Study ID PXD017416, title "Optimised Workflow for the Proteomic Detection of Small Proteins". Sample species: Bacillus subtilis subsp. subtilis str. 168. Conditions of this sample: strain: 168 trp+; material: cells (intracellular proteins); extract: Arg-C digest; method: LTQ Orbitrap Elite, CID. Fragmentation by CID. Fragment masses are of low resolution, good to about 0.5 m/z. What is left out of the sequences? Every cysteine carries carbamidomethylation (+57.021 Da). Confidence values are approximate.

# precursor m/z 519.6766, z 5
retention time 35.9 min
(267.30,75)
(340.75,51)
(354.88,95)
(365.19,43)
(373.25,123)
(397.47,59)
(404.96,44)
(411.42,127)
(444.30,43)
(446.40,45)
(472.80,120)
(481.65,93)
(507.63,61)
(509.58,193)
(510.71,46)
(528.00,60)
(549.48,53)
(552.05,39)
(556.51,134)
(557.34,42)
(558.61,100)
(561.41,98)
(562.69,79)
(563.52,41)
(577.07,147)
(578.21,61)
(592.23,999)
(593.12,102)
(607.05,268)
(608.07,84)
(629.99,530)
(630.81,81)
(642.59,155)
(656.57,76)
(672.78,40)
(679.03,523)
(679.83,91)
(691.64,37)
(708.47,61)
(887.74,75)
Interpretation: KHVPVFISEDMVGHKLGEFAPTR - confident
Calculated monoisotopic mass: 2593.3475 Da
Precursor mass error: -0.3 ppm
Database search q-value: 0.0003
Source protein: Small ribosomal subunit protein uS19 (rpsS, P21476)
Position in protein: 56-78
Protein's organism: Bacillus subtilis
Observed mass: 2593.347 Da
Residues the ladder does not order: K1-V3, P4-V5, S8-D10, G13-A20, P21-R23
Explained peaks:
b_6++: 354.88
b_3: 365.19
y_3: 373.25
b_7++: 411.42
y_13+++: 481.65
b_5: 561.41
b_10++: 577.07
y_16+++: 592.23
y_11++: 607.05
y_17+++: 629.99
b_11++: 642.59
y_12++: 656.57
y_18+++: 679.03
b_6: 708.47
y_16++: 887.74